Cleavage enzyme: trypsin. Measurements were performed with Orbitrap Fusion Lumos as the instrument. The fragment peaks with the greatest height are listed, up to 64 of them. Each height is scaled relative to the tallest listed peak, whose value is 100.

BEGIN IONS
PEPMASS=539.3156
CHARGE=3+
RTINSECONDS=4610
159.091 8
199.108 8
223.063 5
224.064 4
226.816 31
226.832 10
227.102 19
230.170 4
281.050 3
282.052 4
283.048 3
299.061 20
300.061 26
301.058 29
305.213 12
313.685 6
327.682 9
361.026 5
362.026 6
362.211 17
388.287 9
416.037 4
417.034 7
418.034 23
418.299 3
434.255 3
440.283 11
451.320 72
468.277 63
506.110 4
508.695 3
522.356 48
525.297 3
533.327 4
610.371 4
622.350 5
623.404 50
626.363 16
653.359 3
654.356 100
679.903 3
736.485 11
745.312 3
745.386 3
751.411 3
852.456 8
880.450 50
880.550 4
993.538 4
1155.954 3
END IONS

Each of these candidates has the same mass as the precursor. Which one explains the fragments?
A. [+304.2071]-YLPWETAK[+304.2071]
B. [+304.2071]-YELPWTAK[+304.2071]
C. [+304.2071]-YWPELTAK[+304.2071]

C, sequence [+304.2071]-YWPELTAK[+304.2071].

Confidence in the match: very strong
Ion assignments:
| m/z | ion |
|---|---|
| 159.091 | imm. W |
| 199.108 | int PE-CO |
| 227.102 | int PE |
| 305.213 | tag ion |
| 440.283 | a1 |
| 451.320 | y1 |
| 468.277 | b1 |
| 522.356 | y2 |
| 623.404 | y3 |
| 626.363 | a2 |
| 654.356 | b2 |
| 736.485 | y4 |
| 751.411 | b3 |
| 852.456 | a4 |
| 880.450 | b4 |
| 993.538 | b5 |